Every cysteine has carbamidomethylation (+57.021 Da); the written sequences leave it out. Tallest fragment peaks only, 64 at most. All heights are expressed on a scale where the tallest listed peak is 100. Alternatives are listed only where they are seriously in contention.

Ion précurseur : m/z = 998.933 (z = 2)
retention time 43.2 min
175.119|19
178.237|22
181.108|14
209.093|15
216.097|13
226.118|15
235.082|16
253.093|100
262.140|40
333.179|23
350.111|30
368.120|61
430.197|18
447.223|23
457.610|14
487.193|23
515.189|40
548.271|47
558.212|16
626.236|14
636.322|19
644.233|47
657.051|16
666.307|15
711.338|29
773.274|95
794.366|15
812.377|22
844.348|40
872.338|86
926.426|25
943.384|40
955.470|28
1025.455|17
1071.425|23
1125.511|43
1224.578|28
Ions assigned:
  262.140 y2
  333.179 y3
  447.223 y4
  548.271 y5
  711.338 y6
  812.377 y7
  926.426 y8
  1125.511 y10
  1224.578 y11
  253.093 b2
  368.120 b3
  515.189 b4
  644.233 b5
  773.274 b6
  872.338 b7
  943.384 b8
  1071.425 b9
  430.197 y4-NH3
  794.366 y7-H2O
  235.082 b2-H2O
  350.111 b3-H2O
  487.193 a4
  844.348 a7
  216.097 internal NT
Best match: HDDFEEVAQNTYTNADK
Est. probability: 99%
PTMs: none; Molecular formula: C84H121N23O34; Calculated mass: 1995.8446 Da; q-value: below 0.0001; Protein match: Kalirin (Kalrn, A2CG49); Organism: Mus musculus; Observed mass: 1995.851 Da; Order not fixed by the main ion series: H1-D2, D16-K17

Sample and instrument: The sample under study is from Mus musculus. The sample: strain: C57; material: sensorimotor cortex homogenate; treatment: alpha-synuclein preformed fibrils; time: 3 months post-injection; extract: phosphopeptide enrichment (PolyMAC). Digested with trypsin. Mass spectrometer Orbitrap Fusion Lumos, fragmentation HCD.